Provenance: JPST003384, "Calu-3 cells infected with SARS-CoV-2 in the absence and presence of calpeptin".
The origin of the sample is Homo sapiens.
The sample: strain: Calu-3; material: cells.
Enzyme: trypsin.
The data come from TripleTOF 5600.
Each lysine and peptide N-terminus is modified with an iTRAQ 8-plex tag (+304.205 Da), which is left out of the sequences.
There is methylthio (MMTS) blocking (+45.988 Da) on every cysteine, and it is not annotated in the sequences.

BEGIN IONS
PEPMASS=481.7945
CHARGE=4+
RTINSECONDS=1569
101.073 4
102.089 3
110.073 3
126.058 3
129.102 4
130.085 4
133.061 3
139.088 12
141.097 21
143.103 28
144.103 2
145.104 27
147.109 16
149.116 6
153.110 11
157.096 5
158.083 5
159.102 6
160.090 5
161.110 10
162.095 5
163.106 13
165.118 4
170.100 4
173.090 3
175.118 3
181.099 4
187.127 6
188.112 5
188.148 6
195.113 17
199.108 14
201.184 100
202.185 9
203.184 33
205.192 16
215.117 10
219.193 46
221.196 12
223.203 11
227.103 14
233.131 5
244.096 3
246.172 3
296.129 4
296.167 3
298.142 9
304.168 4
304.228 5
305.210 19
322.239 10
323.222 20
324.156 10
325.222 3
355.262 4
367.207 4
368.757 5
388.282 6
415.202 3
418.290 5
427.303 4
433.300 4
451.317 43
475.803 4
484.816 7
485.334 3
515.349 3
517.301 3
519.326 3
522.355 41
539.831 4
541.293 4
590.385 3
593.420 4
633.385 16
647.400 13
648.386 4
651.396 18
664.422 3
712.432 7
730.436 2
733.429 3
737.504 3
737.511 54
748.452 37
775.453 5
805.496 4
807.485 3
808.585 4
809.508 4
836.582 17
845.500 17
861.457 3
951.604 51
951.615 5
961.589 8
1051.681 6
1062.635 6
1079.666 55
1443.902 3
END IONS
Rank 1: KVDQPPEAK [very strong]
PTMs: only the fixed ones
Molecular formula: C65[13C]21H146N21[15N]3O24
Calculated monoisotopic mass: 1923.1557 Da
Intensity explained: 35%
Bond coverage: 8 of 8
From protein: Heat shock protein 105 kDa (HSPH1, Q92598)
Protein positions: 577-585
Species: Homo sapiens
Precursor neutral mass: 1923.149 Da
Residues the ladder does not order: none
Annotated peaks:
- y1, 451.32
- y2, 522.36
- y3, 651.40
- y4, 748.45
- y5, 845.50
- b1, 737.51
- b2, 836.58
- b3, 951.60
- b4, 1079.67
- y3-18, 633.39
- y4-18, 730.44
- b4-17, 1062.64
- a2, 808.59
- PPE internal, 324.16
- whole tag, 305.21